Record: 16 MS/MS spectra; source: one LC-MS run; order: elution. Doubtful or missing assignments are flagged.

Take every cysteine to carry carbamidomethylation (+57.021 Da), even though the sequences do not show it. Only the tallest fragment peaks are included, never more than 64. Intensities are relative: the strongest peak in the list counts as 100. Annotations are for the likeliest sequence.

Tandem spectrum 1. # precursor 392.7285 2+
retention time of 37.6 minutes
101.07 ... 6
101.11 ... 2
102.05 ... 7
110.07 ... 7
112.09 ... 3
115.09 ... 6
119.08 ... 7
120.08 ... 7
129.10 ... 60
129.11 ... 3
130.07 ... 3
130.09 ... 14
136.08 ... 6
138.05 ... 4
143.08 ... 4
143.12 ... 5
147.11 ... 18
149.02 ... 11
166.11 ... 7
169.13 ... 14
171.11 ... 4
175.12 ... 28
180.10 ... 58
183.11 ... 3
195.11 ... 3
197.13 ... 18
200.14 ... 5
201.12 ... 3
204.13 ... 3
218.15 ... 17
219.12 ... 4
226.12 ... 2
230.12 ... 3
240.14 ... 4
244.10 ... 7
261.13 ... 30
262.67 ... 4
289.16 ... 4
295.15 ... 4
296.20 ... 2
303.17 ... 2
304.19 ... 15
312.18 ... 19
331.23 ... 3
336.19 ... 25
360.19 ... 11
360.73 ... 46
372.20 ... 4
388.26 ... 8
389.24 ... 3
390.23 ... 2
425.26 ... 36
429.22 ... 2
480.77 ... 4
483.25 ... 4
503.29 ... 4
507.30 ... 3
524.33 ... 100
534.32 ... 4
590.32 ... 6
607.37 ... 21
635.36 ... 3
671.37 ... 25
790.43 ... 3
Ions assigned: -
Possible peptides: none found

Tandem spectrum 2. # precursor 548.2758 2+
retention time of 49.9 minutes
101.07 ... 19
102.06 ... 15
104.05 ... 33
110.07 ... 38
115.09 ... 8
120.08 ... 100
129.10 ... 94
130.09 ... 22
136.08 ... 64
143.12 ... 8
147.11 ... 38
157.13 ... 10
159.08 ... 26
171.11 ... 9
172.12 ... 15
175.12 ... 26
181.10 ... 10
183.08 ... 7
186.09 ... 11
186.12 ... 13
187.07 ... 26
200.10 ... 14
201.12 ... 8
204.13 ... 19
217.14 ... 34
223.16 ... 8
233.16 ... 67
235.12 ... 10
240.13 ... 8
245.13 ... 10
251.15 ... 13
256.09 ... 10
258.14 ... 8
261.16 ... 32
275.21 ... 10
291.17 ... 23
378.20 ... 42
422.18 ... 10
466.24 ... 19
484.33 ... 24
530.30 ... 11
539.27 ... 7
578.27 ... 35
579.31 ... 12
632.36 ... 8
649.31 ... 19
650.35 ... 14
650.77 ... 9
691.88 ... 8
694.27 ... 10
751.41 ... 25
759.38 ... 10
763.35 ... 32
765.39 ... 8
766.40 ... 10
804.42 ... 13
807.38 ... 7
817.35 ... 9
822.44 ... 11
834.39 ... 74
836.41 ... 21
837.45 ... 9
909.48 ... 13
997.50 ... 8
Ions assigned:
ion	m/z
imm. F	120.08
y1	175.12
a2	233.16
b2	261.16
y3	422.18
y5	578.27
y6	649.31
y7	763.35
y8-17	817.35
y8	834.39
Possible peptides:
1. FLANAGVCSR selected as M+1, probable

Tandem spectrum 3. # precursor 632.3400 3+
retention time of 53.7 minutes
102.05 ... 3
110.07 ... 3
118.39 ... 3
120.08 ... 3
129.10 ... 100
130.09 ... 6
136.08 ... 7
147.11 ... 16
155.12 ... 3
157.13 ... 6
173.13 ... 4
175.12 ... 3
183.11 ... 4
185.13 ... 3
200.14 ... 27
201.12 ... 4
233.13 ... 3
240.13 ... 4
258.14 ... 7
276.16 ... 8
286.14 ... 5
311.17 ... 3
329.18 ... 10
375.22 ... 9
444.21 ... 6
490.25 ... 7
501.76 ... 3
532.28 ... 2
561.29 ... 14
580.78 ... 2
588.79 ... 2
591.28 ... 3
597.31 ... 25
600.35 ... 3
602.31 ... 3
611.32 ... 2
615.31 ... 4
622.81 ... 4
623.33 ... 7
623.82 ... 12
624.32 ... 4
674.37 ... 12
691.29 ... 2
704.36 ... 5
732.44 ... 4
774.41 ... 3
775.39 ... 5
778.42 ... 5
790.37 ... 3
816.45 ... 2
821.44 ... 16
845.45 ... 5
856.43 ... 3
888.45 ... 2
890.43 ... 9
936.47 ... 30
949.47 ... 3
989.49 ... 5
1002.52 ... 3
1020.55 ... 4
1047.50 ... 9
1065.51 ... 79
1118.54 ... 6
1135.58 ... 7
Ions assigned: -
Possible peptides: not identified
Part of the spectrum fits: AKEDFLADVEK, 2+, precursor 632.82. Ions: y1 147.11, b2 200.14, y2 276.16, b3 329.18, y3 375.22, b4 444.21, y4 490.25, y5 561.29, b5 591.28, y6 674.37, b6 704.36, y7 821.44, b8 890.43, y8 936.47, b9 989.49, y9 1065.51, b10 1118.54

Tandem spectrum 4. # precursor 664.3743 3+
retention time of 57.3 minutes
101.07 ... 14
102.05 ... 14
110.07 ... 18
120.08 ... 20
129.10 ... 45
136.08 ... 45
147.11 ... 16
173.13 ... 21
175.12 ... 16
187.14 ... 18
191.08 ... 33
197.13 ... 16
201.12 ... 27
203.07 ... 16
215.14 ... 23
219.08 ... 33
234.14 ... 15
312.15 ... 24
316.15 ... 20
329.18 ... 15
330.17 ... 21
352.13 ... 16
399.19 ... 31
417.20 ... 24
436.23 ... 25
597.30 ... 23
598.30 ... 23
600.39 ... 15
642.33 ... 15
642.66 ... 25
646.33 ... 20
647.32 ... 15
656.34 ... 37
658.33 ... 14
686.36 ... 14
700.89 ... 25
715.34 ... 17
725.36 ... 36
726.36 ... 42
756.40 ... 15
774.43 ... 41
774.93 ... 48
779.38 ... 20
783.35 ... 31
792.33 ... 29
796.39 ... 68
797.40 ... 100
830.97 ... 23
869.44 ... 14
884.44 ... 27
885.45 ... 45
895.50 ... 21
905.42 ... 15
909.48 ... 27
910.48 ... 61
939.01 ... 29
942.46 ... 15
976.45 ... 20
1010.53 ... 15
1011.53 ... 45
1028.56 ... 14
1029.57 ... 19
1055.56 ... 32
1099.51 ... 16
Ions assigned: -
Possible peptides: unidentified

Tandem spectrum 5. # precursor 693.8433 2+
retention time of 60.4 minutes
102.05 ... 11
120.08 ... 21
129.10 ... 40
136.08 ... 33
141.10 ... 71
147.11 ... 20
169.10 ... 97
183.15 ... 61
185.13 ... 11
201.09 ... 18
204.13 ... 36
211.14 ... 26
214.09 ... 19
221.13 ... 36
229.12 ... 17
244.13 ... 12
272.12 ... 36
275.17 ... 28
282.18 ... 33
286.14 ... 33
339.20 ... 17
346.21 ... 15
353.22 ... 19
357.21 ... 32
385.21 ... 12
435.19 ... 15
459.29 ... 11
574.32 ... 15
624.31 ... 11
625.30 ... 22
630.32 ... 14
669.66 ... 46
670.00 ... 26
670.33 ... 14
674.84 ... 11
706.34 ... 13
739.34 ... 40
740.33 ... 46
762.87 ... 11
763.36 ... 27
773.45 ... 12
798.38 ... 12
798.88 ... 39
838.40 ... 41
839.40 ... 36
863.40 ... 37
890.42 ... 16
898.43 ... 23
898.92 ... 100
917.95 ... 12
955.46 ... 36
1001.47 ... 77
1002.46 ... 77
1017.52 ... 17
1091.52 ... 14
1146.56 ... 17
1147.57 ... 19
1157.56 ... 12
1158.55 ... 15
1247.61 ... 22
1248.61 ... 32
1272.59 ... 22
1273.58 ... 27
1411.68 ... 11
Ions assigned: -
Possible peptides: no reliable match
Part of the spectrum fits: APIAEANYTEDEAKDLAAGK, 3+, precursor 693.01. Ions: y1 147.11, b2 169.10, y2 204.13, y3 275.17, b3 282.18, y4 346.21, b4 353.22, y5 459.29, y6 574.32, y8 773.45, y10 1017.52, y11 1146.56, y12 1247.61

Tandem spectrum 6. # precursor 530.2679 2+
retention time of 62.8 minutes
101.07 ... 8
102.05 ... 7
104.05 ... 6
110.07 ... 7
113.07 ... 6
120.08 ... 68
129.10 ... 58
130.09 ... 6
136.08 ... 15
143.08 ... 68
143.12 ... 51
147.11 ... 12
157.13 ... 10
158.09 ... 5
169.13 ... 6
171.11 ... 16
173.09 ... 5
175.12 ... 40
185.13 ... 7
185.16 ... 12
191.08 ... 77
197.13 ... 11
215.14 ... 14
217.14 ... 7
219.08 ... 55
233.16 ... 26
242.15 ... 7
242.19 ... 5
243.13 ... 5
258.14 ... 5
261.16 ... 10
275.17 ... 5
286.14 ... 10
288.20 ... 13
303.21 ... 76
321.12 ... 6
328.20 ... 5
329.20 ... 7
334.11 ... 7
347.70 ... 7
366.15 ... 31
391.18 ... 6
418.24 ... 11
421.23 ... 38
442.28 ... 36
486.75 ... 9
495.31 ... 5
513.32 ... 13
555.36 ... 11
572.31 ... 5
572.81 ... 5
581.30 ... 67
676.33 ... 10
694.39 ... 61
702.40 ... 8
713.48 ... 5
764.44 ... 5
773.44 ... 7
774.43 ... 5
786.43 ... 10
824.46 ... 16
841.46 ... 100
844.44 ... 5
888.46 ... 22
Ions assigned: -
Possible peptides: no peptide assigned
Part of the spectrum fits: AVDAM(ox)IPIGR, 2+, precursor 529.79. Ions: b2 171.11, y1 175.12, b3 286.14, y4 442.28, y5 555.36, y6 702.40, y7 773.44, y8 888.46

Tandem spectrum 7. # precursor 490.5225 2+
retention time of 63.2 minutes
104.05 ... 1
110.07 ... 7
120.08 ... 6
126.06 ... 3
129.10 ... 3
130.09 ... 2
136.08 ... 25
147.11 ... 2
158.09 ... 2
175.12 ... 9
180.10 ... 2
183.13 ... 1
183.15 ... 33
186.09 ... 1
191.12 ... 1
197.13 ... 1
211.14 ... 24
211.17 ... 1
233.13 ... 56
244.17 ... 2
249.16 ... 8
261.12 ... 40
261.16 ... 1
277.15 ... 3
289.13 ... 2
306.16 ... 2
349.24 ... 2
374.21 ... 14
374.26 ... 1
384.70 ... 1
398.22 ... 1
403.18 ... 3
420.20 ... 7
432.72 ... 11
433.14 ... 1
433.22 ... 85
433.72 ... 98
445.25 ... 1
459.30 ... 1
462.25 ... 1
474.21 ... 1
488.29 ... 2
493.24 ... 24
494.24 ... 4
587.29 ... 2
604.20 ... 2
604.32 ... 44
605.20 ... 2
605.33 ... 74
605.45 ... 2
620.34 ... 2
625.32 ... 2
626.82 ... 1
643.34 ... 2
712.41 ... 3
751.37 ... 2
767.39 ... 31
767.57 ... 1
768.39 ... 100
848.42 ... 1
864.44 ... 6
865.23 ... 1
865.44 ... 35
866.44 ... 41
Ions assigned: -
Possible peptides: no peptide assigned
Part of the spectrum fits: LPYLANMR, 2+, precursor 489.27. Ions: y1 175.12, b2 211.14, y2 306.16, b3 374.21, y3 420.20, y5 604.32, y6 767.39, y7 864.44

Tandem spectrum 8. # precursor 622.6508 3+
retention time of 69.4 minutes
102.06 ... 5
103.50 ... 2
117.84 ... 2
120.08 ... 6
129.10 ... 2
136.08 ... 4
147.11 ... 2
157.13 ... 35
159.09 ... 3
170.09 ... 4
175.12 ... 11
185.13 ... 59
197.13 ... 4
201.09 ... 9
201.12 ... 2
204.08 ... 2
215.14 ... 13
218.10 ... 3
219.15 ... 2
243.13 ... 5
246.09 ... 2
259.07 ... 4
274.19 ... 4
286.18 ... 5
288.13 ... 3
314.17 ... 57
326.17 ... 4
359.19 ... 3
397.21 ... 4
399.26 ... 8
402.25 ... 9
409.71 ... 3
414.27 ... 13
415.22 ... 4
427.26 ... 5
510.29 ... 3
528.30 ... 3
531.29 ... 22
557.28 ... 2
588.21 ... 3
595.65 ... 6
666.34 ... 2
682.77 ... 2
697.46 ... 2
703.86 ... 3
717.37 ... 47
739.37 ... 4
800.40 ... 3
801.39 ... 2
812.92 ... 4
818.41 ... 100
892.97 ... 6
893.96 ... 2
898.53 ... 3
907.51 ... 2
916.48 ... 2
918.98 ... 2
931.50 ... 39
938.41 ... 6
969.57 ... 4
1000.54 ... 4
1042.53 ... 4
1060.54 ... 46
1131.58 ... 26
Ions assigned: -
Possible peptides: none found
Part of the spectrum fits: IAEITWEQVR, 2+, precursor 622.84. Ions: y1 175.12, b2 185.13, y2 274.19, b3 314.17, y3 402.25, b4 427.26, b5 528.30, y4 531.29, y5 717.37, y6 818.41, y7 931.50, y8 1060.54, y9 1131.58

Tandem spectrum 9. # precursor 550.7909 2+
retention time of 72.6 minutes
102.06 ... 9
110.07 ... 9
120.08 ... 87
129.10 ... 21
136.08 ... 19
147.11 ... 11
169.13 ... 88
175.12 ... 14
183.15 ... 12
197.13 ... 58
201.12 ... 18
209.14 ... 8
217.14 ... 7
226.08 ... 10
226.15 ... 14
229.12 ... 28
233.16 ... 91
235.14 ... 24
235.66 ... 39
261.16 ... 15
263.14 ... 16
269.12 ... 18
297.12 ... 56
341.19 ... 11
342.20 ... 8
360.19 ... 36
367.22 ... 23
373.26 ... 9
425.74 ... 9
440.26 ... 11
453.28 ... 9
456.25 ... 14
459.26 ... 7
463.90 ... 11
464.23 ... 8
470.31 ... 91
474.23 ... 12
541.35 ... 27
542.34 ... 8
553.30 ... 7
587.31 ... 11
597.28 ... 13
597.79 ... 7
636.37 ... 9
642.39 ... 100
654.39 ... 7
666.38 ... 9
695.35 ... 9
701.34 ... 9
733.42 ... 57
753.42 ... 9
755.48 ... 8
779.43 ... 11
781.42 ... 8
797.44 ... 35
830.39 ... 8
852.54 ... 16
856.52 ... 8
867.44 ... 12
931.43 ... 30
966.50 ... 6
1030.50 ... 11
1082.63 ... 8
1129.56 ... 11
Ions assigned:
ion	m/z
a1	102.06
y1	175.12
y3	373.26
y4-17	453.28
y4	470.31
y5	541.35
y6	642.39
Possible peptides:
1. ETPMTAPVVR, probable
Probable co-eluting peptide: FIPVYVTENM(ox)VGHK, 3+, precursor 550.62. Ions: y1 147.11, b2 261.16, y3 341.19, y4 440.26, y6 701.34, y8 931.43, y9 1030.50

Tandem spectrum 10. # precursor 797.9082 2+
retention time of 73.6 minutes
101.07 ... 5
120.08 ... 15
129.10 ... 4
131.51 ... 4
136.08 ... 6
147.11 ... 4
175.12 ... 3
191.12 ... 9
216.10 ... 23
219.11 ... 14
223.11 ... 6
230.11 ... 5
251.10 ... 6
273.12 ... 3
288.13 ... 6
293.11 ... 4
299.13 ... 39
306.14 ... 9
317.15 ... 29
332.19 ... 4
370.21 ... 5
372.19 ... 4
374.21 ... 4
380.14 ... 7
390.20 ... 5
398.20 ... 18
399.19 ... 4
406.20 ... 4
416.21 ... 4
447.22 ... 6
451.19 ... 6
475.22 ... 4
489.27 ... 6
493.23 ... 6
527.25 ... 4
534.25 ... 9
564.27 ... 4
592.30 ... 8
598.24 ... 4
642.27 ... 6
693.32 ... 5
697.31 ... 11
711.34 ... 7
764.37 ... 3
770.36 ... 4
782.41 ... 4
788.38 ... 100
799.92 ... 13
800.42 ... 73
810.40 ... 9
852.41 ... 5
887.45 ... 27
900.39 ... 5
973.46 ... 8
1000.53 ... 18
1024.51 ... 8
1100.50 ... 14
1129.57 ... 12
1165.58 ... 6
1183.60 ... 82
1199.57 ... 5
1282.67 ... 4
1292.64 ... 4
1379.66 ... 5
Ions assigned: -
Possible peptides: unassigned

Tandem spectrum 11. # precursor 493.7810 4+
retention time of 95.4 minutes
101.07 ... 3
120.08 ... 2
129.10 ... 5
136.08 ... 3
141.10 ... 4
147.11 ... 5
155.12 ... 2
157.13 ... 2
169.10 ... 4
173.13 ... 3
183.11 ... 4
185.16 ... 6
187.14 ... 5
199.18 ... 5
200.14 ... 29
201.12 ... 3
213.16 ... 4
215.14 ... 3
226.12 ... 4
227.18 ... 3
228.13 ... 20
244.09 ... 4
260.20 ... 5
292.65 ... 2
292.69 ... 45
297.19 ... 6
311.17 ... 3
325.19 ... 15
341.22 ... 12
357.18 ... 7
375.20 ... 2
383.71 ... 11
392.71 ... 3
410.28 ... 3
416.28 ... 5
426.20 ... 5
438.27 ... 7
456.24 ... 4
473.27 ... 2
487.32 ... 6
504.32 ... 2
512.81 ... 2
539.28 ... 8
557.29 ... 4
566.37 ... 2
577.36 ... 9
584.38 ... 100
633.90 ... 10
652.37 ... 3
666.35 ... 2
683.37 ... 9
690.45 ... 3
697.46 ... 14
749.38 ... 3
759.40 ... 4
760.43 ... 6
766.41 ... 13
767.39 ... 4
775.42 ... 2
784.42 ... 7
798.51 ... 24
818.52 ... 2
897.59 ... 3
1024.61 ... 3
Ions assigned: -
Possible peptides: no reliable match
Part of the spectrum fits: NLIDQVTIPAGVLK, 3+, precursor 494.30. Ions: y1 147.11, b2 228.13, y2 260.20, b3 341.22, y4 416.28, y5 487.32, y6 584.38, b6 683.37, y7 697.46, b7 784.42, y8 798.51

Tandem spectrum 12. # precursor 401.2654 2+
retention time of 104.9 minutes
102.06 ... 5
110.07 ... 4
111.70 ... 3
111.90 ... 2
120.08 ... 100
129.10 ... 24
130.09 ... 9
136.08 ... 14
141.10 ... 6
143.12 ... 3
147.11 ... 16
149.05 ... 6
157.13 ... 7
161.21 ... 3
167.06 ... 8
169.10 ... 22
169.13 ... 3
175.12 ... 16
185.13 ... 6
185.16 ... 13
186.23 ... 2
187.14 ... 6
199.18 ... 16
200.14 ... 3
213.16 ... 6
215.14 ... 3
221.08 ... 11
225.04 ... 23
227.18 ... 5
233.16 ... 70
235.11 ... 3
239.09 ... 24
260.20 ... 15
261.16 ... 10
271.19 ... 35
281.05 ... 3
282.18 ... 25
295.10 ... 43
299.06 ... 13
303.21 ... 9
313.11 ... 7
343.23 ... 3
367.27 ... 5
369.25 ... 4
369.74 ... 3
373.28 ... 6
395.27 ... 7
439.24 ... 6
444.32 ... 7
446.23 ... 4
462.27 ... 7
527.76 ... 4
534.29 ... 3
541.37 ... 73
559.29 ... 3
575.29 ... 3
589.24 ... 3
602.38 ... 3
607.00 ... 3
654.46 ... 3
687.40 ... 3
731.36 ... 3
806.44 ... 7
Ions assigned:
ion	m/z
imm. F	120.08
y1-18	129.10
y1-17	130.09
int. PA-28	141.10
y1	147.11
int. AI-28	157.13
int. PA	169.10
int. AI	185.13
int. IL-28	199.18
int. IL	227.18
a2	233.16
y2	260.20
b2	261.16
y5^2+	271.19
int. LPA	282.18
y3	373.28
int. LPAI	395.27
y4	444.32
y5	541.37
y6	654.46
Possible peptides:
1. FLPAILK, probable

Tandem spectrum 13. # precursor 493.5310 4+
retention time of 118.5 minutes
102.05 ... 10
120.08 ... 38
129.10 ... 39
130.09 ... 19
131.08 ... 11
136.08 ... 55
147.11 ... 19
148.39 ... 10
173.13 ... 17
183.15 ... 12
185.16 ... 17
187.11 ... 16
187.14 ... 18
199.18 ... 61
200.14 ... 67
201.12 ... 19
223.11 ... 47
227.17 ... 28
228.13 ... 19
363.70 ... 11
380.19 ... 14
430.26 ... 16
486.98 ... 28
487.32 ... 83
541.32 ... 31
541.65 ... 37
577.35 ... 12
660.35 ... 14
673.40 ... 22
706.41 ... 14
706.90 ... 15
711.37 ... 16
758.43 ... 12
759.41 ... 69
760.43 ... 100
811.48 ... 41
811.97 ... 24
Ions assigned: -
Possible peptides: no reliable match

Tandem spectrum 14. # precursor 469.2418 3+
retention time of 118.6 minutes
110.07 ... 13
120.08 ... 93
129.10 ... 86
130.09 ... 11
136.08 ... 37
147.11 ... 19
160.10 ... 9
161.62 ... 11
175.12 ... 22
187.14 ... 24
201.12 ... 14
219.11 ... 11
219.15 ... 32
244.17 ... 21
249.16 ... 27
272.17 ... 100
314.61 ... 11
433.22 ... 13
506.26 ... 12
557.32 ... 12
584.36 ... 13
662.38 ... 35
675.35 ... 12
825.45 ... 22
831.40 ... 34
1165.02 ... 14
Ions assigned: -
Possible peptides: none found

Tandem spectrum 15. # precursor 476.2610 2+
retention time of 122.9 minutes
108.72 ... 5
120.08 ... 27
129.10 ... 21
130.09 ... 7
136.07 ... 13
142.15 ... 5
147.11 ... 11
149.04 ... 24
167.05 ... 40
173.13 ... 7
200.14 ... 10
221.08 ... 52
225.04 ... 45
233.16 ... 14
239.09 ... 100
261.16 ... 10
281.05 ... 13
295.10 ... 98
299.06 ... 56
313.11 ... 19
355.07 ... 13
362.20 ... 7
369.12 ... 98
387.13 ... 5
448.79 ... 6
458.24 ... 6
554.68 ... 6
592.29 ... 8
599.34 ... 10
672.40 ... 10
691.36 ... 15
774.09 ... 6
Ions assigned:
ion	m/z
imm. F	120.08
y1-18	129.10
y1-17	130.09
y1	147.11
a2	233.16
b2	261.16
y4	362.20
y6	592.29
y7	691.36
Possible peptides:
1. IFVTEGTGK, likely

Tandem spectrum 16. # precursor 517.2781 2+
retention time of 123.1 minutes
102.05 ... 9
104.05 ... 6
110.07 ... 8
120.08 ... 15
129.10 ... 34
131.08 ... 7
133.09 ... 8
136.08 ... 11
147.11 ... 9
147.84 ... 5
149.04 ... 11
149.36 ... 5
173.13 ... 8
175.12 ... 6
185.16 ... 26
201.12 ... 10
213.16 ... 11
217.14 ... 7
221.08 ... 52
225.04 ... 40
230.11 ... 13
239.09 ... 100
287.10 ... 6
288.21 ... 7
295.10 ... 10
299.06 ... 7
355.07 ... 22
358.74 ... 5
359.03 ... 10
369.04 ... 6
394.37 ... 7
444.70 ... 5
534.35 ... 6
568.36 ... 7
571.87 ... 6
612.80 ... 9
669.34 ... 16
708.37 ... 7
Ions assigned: -
Possible peptides: unassigned

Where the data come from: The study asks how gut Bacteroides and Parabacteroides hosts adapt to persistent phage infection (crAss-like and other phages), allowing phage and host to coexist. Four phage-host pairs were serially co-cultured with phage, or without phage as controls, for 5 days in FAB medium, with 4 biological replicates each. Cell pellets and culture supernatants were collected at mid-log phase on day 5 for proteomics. Proteins were proteolysed with trypsin. Fragmentation: HCD; instrument: Orbitrap Exploris 480.